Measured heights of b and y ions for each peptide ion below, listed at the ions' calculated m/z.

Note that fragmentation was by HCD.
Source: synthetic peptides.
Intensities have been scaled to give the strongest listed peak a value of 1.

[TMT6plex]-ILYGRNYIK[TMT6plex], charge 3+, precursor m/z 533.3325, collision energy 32
343.2543(0.30) b1;
376.2757(1.00) y1;
416.7657(0.53) b5++;
456.3383(0.26) b2;
461.7872(0.02) y5++;
473.7872(0.13) b6++;
489.3598(0.57) y2;
490.2979(0.04) y6++;
555.3189(0.15) b7++;
571.8296(0.17) y7++;
611.8609(0.15) b8++;
619.4017(0.21) b3;
628.3716(0.47) y8++;
652.4232(0.26) y3;
676.4232(0.13) b4;
766.4661(0.26) y4

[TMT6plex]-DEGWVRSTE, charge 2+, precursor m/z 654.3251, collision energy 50
148.0604(0.29) y1;
249.1081(0.14) y2;
345.1971(0.79) b1;
474.2397(0.54) b2;
486.7587(0.02) b6++;
492.2412(0.07) y4;
530.2747(0.05) b7++;
531.2612(1.00) b3;
591.3097(0.04) y5;
717.3405(0.29) b4;
777.3890(0.01) y6;
816.4089(0.06) b5;
834.4105(0.13) y7;
963.4531(0.06) y8

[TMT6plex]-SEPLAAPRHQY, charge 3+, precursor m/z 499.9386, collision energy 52
182.0812(0.04) y1;
310.1397(0.01) y2;
317.2022(0.31) b1;
446.2448(1.00) b2;
447.1987(0.03) y3;
543.2976(0.26) b3;
603.2997(0.01) y4;
656.3817(0.13) b4;
700.3525(0.04) y5;
727.4188(0.05) b5;
771.3896(0.01) y6;
798.4559(0.01) b6;
842.4268(0.02) y7

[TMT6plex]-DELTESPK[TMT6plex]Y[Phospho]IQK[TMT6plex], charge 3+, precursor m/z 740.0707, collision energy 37
345.1971(0.89) b1;
376.2757(1.00) y1;
474.2397(0.93) b2;
504.3343(0.53) y2;
587.3238(0.57) b3;
609.3566(0.05) y5++;
617.4184(0.43) y3;
657.8830(0.98) y6++;
679.8820(0.48) b8++;
688.3715(0.52) b4;
701.3990(0.82) y7++;
765.9203(0.05) y8++;
801.3969(0.33) b9++;
816.4442(0.26) y9++;
817.4141(0.83) b5;
857.9389(0.24) b10++;
860.4481(0.29) y4;
872.9861(0.20) y10++;
904.4461(0.58) b6;
921.9682(0.21) b11++;
937.5074(0.15) y11++

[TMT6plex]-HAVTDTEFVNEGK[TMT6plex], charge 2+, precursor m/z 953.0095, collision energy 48
367.2291(1.00) b1;
376.2757(0.12) y1;
433.2972(0.25) y2;
438.2662(0.60) b2;
537.3347(0.18) b3;
562.3398(0.07) y3;
638.3823(0.03) b4;
676.3827(0.07) y4;
753.4092(0.16) b5;
775.4511(0.04) y5;
854.4570(0.03) b6;
983.4995(0.07) b7

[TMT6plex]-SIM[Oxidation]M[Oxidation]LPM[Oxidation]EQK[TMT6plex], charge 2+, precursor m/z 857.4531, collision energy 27
317.2022(0.26) b1;
376.2757(0.34) y1;
430.2863(0.34) b2;
504.3343(0.40) y2;
577.3217(0.26) b3;
633.3769(0.11) y3;
724.3571(0.15) b4;
837.4412(0.69) b5;
877.4651(1.00) y5;
990.5491(0.12) y6;
1137.5846(0.07) y7;
1210.5719(0.10) b8;
1338.6305(0.07) b9

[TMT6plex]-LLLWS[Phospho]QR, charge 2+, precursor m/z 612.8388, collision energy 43
175.1190(1.00) y1;
303.1775(0.14) y2;
343.2543(0.99) b1;
456.3383(0.94) b2;
569.4224(0.58) b3